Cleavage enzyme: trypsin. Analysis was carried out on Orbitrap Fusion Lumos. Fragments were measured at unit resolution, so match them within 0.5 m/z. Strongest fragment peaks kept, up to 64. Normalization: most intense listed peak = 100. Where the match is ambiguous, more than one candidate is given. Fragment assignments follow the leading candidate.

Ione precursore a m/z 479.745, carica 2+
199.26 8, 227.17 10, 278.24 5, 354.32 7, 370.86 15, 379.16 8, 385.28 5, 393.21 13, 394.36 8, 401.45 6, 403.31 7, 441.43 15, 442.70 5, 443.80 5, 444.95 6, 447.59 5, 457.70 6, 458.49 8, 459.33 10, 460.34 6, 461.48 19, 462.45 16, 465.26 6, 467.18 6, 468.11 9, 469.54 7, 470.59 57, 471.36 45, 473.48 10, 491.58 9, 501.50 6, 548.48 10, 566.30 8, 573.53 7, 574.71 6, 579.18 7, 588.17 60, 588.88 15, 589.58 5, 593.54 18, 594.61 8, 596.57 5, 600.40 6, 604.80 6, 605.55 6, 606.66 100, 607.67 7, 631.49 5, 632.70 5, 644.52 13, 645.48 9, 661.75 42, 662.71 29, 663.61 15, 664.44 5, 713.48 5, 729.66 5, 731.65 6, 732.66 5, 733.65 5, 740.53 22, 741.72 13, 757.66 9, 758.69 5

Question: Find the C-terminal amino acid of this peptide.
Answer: The residue is arginine (R).

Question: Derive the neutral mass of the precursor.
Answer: 957.475 Da, the result of (m/z minus 1.00728) times 2.

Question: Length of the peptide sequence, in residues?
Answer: Length: 8 residues.

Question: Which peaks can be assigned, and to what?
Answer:
393.21	y(3) +FAR
593.54	y(5) +SL
740.53	y(6) +M[Oxidation]
370.86	y(6)(2+)
566.30	b(5)
713.48	b(6) +F
548.48	b(5)-H2O
470.59	precursor-H2O(2+)
594.61	y(5) isotope
741.72	y(6) isotope

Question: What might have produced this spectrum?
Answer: AFM[Oxidation]SLFAR
Chance of being right: 0.95
Next best: nothing close